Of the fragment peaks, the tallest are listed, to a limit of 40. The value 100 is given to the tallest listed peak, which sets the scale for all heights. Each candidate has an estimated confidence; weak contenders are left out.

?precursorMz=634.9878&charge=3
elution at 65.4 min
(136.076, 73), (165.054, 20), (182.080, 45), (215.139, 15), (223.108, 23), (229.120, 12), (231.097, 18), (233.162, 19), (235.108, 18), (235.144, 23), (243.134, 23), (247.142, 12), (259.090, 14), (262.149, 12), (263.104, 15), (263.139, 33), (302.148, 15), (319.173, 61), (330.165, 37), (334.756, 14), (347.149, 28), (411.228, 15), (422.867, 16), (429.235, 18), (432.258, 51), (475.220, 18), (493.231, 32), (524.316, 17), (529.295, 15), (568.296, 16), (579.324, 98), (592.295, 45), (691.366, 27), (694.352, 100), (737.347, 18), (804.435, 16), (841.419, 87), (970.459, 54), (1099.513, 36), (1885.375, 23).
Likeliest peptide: YVTEVVLEEFDFIGSR (confidence 0.99)
Chemical formula: C88H131N19O28
Monoisotopic mass: 1901.9411 Da
Share of listed intensity explained: 76%
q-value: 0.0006
From protein: Single-stranded DNA-binding protein (HMP0721_1845, E6MIL0)
Location: 89-104
Organism: Pseudoramibacter alactolyticus
Annotation:
262.15,y2 +SR
319.17,y3 +G
432.26,y4 +I
579.32,y5 +F
694.35,y6 +D
841.42,y7 +F
970.46,y8 +E
1099.51,y9 +E
263.14,b2 +YV
493.23,b4 +TE
592.30,b5 +V
691.37,b6 +V
804.44,b7 +L
302.15,y3-NH3
475.22,b4-H2O
235.14,a2
215.14,internal LE-CO
229.12,internal EV
231.10,internal TE
235.11,internal FD-CO
243.13,internal LE
263.10,internal FD
330.17,internal VTE
429.24,internal VTEV
136.08,imm Y

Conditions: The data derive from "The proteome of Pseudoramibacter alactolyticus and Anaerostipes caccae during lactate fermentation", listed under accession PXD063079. Species in the dataset: Anaerostipes caccae and Pseudoramibacter alactolyticus. Protein cleavage by trypsin. How were the spectra acquired? On Q Exactive, using HCD.